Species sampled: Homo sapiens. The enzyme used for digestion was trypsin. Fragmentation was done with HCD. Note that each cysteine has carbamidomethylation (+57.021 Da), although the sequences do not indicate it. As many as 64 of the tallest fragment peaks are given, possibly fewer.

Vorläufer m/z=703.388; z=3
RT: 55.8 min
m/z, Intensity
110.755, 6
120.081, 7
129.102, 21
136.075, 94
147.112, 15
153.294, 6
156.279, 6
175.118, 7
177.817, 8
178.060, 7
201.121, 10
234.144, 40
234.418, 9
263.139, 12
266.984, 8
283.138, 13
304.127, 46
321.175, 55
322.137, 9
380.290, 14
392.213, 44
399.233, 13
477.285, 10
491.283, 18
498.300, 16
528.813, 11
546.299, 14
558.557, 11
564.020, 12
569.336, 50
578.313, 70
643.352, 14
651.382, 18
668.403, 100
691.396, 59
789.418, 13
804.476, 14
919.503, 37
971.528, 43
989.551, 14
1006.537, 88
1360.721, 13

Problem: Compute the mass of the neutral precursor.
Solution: Neutral mass = 3 × (m/z − 1.00728) = 2107.142 Da.

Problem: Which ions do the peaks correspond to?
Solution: 147.112 y(1); 234.144 y(2); 321.175 y(3); 392.213 y(4); 491.283 y(5); 578.313 y(6); 691.396 y(7); 804.476 y(8); 919.503 y(9); 1006.537 y(10); 399.233 b(4); 498.300 b(5); 569.336 b(6); 668.403 b(7); 129.102 y(1)-H2O; 283.138 b(3)-NH3; 651.382 b(7)-NH3; 971.528 b(10)-H2O; 201.121 internal LS; 263.139 internal VY; 304.127 internal YGT-H2O; 322.137 internal YGT; 136.075 imm(Y)

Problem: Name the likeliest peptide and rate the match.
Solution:
1. NGKVVAVYGTLSDLLSVASSK (0.99)

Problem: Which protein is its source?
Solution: BTB/POZ domain-containing protein KCTD9 (KCTD9, Q7L273), residues 14 to 34.